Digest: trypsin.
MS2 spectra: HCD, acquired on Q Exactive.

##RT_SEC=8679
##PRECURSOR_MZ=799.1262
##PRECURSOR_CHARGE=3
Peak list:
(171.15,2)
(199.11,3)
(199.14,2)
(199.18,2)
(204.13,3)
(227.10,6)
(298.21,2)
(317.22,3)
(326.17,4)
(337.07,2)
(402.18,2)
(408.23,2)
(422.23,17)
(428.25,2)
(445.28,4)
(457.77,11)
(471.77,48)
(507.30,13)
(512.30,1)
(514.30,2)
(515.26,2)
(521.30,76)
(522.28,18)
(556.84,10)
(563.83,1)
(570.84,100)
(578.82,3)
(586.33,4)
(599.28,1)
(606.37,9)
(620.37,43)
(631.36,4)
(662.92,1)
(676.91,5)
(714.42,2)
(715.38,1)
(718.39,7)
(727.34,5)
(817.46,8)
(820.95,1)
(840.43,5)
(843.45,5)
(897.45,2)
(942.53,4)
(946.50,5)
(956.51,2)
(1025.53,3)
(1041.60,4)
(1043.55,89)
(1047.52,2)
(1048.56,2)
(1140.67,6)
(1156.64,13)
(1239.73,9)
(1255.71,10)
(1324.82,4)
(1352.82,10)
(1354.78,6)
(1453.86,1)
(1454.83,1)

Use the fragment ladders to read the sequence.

With m/z 799.1262 and charge 3+, the precursor has a neutral mass of 2394.357 Da.

y series from the C-terminal end, starting value H2O + H+ (19.018):
y2 204.13: +185.11 = a gap that fits G + K (order open)
y3 317.22: +113.09 = L/I
y4 445.28: +128.06 = Q
y5 631.36: +186.08 = W
y6 718.39: +87.03 = S
y7 817.46: +99.07 = V
y8 946.50: +129.04 = E
y9 1043.55: +97.05 = P
y10 1156.64: +113.09 = L/I
y11 1255.71: +99.07 = V
y12 1354.78: +99.07 = V
y13 1453.86: +99.08 = V
Between the last y ion and the whole peptide (MH+): 941.50 = a gap of unknown composition

b ladder, read from the N-terminal end, beginning with a proton (1.007):
b? 714.42: +713.41 = a gap of unknown composition
b? 843.45: +129.03 = E
b? 942.53: +99.08 = V
b? 1041.60: +99.07 = V
b? 1140.67: +99.07 = V
b? 1239.73: +99.06 = V
b? 1352.82: +113.09 = L/I

The steps fix <gap 713.41>EVVVVLPEVSWQL<gap 185.11>, where a mass stands for residues that they leave open. Leu and Ile weigh the same, so both are written L.

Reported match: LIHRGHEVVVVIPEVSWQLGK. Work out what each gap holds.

713.41 Da is LIHRGH, whose residues add up to 713.409.
185.11 Da is GK, whose residues add up to 185.116.
Its calculated mass is 2394.354 Da, and the precursor gives 2394.357.

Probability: 99%
Peak annotations:
204.13 y2 +GK
317.22 y3 +L
445.28 y4 +Q
631.36 y5 +W
718.39 y6 +S
817.46 y7 +V
946.50 y8 +E
1043.55 y9 +P
522.28 y9^2+
1156.64 y10 +I
578.82 y10^2+
1255.71 y11 +V
1354.78 y12 +V
1453.86 y13 +V
714.42 b6
843.45 b7 +E
422.23 b7^2+
942.53 b8 +V
471.77 b8^2+
1041.60 b9 +V
521.30 b9^2+
1140.67 b10 +V
570.84 b10^2+
1239.73 b11 +V
620.37 b11^2+
1352.82 b12 +I
676.91 b12^2+
428.25 y4-NH3
1025.53 y9-H2O
512.30 b9-H2O^2+
199.18 a2
1324.82 a12
171.15 internal VV-CO
199.11 internal PE-CO
199.14 internal VV
227.10 internal PE
298.21 internal VVV
326.17 internal PEV
402.18 internal SWQ
515.26 internal SWQL
599.28 internal PEVSW
727.34 internal PEVSWQ